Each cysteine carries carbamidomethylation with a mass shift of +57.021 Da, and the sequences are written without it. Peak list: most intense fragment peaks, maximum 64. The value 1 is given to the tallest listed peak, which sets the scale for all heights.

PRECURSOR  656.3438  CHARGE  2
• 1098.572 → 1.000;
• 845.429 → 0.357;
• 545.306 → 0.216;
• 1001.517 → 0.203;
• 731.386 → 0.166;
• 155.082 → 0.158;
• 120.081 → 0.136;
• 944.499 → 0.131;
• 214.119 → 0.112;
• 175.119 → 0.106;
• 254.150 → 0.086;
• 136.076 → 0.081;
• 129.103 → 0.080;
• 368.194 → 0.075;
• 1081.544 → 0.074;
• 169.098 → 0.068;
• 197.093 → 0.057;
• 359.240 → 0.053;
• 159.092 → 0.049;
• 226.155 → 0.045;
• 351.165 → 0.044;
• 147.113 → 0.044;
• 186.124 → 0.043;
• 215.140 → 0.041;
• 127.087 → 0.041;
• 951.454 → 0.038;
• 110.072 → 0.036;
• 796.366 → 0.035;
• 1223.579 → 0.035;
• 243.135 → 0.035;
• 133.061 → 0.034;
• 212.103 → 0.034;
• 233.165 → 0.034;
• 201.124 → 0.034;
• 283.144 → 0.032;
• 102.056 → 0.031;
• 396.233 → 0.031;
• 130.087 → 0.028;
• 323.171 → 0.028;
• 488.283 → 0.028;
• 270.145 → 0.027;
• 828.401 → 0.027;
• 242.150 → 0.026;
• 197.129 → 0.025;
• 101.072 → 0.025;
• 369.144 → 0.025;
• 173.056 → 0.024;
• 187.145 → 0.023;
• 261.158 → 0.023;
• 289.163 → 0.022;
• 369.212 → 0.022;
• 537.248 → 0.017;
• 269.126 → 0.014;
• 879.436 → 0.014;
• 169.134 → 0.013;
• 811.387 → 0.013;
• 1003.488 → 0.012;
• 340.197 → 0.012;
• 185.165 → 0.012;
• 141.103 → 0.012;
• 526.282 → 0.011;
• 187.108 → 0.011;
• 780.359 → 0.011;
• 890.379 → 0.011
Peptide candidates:
* VNPGVNWGELAR | near certain, 99%
Mods: none
Theoretical neutral mass: 1310.6731 Da
Precursor error: -0.1 ppm
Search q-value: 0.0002
Organism: Sordaria macrospora
Neutral mass: 1310.673 Da
Residues whose order the peaks leave open: V1-N2, L10-A11
Assigned peaks: 1098.57 (y(10)), 845.43 (y(7)), 545.31 (y(5)), 1001.52 (y(9)), 731.39 (y(6)), 155.08 (internal PG), 944.50 (y(8)), 214.12 (b(2)), 175.12 (y(1)), 254.15 (internal PGV), 368.19 (b(4)), 1081.54 (y(10)-17), 197.09 (b(2)-17), 359.24 (y(3)), 159.09 (Imm-W), 351.17 (b(4)-17), 186.12 (a(2)), 215.14 (internal EL-28), 127.09 (internal PG-28), 243.14 (internal EL), 212.10 (internal NP), 102.06 (Imm-E), 488.28 (y(4)), 828.40 (y(7)-17), 269.13 (internal NPG), 340.20 (a(4))

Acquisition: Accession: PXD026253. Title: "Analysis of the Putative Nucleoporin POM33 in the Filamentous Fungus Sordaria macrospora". The sample derives from Sordaria macrospora. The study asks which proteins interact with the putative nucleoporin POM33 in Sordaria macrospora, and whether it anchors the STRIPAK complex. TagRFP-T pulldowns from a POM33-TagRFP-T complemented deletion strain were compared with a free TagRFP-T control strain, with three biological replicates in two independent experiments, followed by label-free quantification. Recorded for this sample: material: mycelium; medium: biomalt maize medium (BMM), liquid; time: 3 days growth; extract: anti-TagRFP-T pulldown, in-gel tryptic digest. Proteins were proteolysed with trypsin. Mass spectrometer: Q Exactive HF. Fragment m/z values are singly charged equivalents where a charge could be assigned, and as recorded otherwise.